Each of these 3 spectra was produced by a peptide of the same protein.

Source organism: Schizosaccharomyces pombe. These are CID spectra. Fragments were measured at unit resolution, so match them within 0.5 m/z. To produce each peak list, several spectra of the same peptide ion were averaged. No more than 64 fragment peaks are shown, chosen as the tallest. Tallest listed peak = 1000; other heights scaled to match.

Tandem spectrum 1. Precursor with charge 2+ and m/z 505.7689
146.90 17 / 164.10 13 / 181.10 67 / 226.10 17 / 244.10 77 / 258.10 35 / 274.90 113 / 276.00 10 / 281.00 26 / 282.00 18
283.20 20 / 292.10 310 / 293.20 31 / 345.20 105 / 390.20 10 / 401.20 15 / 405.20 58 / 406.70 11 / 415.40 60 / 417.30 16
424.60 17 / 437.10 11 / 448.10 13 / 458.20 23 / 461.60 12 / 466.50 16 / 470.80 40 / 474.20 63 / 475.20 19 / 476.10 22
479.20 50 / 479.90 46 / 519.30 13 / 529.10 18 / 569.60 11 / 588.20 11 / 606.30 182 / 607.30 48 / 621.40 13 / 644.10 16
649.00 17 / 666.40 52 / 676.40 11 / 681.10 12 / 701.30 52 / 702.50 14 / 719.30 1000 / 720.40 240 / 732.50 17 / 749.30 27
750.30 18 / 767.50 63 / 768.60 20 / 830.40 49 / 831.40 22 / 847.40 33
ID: YQLNFTPK
Confidence in the match: almost certain, 99%
Fragment matches: 719.30 is y6 | 292.10 is b2 | 720.40 is y6 M+1 | 606.30 is y5 | 274.90 is b2-NH3 | 345.20 is y3 | 244.10 is y2 | 767.50 is b6 | 474.20 is y4-H2O | 405.20 is b3 | 701.30 is y6-H2O | 666.40 is b5 | 830.40 is y7-NH3 | 607.30 is y5 M+1 | 749.30 is b6-H2O | 831.40 is y7-NH3 M+1 | 768.60 is b6 M+1

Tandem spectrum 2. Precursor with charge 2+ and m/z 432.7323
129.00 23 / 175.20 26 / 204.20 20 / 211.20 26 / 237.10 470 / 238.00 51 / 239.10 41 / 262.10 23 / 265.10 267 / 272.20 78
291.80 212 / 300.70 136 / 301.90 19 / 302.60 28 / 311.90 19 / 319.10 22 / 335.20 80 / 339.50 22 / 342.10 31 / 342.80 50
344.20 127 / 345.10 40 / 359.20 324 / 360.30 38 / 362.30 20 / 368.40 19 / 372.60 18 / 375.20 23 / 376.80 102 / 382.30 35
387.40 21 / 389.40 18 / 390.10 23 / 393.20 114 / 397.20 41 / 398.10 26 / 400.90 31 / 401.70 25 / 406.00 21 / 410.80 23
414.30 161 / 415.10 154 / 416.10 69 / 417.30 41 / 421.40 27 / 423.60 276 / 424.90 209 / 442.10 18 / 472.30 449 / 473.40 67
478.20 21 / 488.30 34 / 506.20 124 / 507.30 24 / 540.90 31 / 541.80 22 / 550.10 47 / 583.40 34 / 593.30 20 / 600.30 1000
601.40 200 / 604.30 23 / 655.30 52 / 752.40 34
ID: TYQISPR
Confidence in the match: almost certain, 99%
Fragment matches: 600.30 is y5 | 237.10 is a2 | 472.30 is y4 | 359.20 is y3 | 423.60 is p-H2O^2 | 265.10 is b2 | 291.80 is y5-H2O^2 | 601.40 is y5 M+1 | 300.70 is y5^2 | 506.20 is b4 | 393.20 is b3 | 272.20 is y2 | 473.40 is y4 M+1 | 360.30 is y3 M+1 | 583.40 is y5-NH3 | 488.30 is b4-H2O | 175.20 is y1 | 507.30 is b4 M+1 | 375.20 is b3-H2O | 593.30 is b5

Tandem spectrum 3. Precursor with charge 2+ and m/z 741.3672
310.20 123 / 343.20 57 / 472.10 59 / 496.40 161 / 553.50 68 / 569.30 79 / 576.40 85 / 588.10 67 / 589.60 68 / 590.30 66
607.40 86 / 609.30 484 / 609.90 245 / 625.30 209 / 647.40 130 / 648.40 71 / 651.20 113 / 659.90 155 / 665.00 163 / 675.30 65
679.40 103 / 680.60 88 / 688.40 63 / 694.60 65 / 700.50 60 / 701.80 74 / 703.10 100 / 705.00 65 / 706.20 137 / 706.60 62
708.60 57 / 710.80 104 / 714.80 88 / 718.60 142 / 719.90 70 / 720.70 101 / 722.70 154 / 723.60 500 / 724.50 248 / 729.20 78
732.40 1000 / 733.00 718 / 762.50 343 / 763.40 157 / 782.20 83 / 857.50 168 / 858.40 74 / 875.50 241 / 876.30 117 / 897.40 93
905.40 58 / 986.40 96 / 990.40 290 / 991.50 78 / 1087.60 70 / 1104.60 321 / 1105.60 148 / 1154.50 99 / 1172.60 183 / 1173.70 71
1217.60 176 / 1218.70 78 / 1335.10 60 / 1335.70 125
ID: YTLNDIHESVYK
Confidence in the match: almost certain, 99%
Fragment matches: 732.40 is p-H2O^2 | 609.30 is y10^2 | 762.50 is y6 | 1104.60 is y9 | 990.40 is y8 | 875.50 is y7 | 625.30 is y5 | 1172.60 is b10 | 1217.60 is y10 | 857.50 is b7 | 496.40 is y4 | 763.40 is y6 M+1 | 659.90 is y11^2 | 1105.60 is y9 M+1 | 1335.70 is b11 | 310.20 is y2 | 1154.50 is b10-H2O | 986.40 is b8 | 607.40 is b5 | 1218.70 is y10 M+1 | 991.50 is y8 M+1 | 1173.70 is b10 M+1 | 1087.60 is y9-NH3 | 590.30 is b5-NH3

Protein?
Nucleoporin pom152 (pom152, O94385).

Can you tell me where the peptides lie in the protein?
TYQISPR (489-495), YQLNFTPK (592-599), YTLNDIHESVYK (1014-1025).

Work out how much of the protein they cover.
Coverage 2% (27/1250 residues).